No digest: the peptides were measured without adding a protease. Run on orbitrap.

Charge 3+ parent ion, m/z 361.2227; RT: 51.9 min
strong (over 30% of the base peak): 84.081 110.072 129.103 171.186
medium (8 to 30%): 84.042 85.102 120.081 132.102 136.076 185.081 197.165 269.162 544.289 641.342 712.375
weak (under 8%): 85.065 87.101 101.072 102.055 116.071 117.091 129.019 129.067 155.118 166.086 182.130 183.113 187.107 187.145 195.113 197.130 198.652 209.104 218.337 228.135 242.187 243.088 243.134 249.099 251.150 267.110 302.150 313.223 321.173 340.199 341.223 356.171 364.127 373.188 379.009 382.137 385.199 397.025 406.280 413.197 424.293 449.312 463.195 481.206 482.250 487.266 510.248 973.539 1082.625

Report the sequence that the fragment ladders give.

A neutral mass of 1080.646 Da follows from the precursor at m/z 361.2227 with charge 3+.

Take water plus a proton (19.018) as the start and read the y series from the C-terminus:
y1 132.102: +113.084 = L/I
y2 269.162: +137.060 = H
y3 340.199: +71.037 = A
y4 487.266: +147.067 = F
y5 544.289: +57.023 = G
y6 641.342: +97.053 = P
y7 712.375: +71.033 = A
Remainder from the last y ion to MH+: 369.28 = a gap that this step does not resolve

Partial sequence: [gap 369.28]APGFAHL. Each L may be isoleucine.

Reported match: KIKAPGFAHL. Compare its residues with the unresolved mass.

- KIK: calculated 369.274, observed 369.28
Whole peptide: calculated 1080.644 Da, measured 1080.646.

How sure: firm
Peaks accounted for:
132.10 → y1 +L
269.16 → y2 +H
340.20 → y3 +A
487.27 → y4 +F
544.29 → y5 +G
641.34 → y6 +P
321.17 → y6^2
712.38 → y7 +A
242.19 → b2 +KI
251.15 → y2-18
424.29 → b4-17
302.15 → internal-PGF
313.22 → internal-IKA
356.17 → internal-FAH
373.19 → internal-APGF
413.20 → internal-GFAH
510.25 → internal-PGFAH
84.08 → imm K-17
110.07 → imm H
120.08 → imm F